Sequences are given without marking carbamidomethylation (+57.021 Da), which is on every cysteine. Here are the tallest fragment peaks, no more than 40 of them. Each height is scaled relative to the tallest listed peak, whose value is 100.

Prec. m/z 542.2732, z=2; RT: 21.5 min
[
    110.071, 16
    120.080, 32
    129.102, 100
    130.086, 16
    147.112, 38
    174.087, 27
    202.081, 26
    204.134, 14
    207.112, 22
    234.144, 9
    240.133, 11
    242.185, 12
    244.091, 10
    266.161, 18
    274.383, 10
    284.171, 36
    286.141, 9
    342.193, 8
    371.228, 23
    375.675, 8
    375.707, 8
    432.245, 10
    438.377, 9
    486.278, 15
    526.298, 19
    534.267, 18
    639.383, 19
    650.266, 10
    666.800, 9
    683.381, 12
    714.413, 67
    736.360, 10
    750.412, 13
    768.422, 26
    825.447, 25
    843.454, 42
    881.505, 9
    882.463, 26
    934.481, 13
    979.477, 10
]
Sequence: NSNEIEIHK
Confidence in the match: 99%
Competing matches: nothing close
Modifications: none | Monoisotopic mass: 1082.5356 Da | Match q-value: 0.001 | Species: Flavobacterium johnsoniae | Order taken from the database: N1-S2, E6-I7
Identified fragments: 110.071 is imm. H, 129.102 is y1-H2O, 130.086 is y1-NH3, 147.112 is y1, 174.087 is a2, 202.081 is b2, 266.161 is y2-H2O, 284.171 is y2, 375.707 is y6-H2O++, 526.298 is y4, 639.383 is y5, 750.412 is y6-H2O, 768.422 is y6, 882.463 is y7

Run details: Organism: Flavobacterium johnsoniae UW101. Sample details: strain: UW101; extract: SDS-PAGE gel bands, trypsin digest. The proteins were cleaved with trypsin. Spectra from Orbitrap Fusion Lumos.